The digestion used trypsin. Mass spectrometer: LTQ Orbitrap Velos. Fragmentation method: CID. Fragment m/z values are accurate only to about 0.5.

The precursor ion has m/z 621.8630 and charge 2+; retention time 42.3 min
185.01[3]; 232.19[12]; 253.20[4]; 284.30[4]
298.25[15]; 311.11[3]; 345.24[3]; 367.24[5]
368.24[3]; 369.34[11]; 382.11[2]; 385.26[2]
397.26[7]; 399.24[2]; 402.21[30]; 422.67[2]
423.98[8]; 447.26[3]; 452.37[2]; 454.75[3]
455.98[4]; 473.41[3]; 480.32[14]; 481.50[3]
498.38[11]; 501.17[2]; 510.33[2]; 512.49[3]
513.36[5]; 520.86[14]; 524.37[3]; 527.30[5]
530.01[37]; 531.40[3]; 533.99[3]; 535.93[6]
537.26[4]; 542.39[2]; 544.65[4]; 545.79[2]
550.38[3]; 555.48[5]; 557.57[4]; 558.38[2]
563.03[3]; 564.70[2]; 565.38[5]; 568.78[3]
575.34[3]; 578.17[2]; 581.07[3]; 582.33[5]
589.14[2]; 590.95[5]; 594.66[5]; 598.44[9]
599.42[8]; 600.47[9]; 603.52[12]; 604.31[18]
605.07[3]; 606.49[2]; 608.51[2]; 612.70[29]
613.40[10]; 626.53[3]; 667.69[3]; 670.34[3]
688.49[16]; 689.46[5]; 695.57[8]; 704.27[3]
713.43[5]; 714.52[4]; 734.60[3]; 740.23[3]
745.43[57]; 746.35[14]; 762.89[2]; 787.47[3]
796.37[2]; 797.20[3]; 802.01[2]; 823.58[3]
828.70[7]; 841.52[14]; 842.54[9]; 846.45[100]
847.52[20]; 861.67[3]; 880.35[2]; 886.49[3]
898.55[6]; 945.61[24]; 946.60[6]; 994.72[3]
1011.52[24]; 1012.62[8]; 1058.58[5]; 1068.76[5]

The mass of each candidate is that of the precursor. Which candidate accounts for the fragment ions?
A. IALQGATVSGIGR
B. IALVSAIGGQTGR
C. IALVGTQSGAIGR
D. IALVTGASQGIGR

Option D: IALVTGASQGIGR.

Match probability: 0.99
Labelled peaks: 232.19 y2+; 345.24 y3+; 402.21 y4+; 688.49 y7+; 745.43 y8+; 846.45 y9+; 945.61 y10+; 1058.58 y11+; 530.01 y11++; 298.25 b3+; 397.26 b4+; 498.38 b5+; 713.43 b8+; 841.52 b9+; 898.55 b10+; 1011.52 b11+; 385.26 y4-NH3+; 520.86 y11-H2O++; 480.32 b5-H2O+; 695.57 b8-H2O+; 823.58 b9-H2O+; 369.34 a4+; 598.44 a7+; 612.70 precursor-H2O++; 481.50 b5-H2O+ isotope; 689.46 y7+ isotope; 746.35 y8+ isotope; 842.54 b9+ isotope; 847.52 y9+ isotope; 946.60 y10+ isotope; 1012.62 b11+ isotope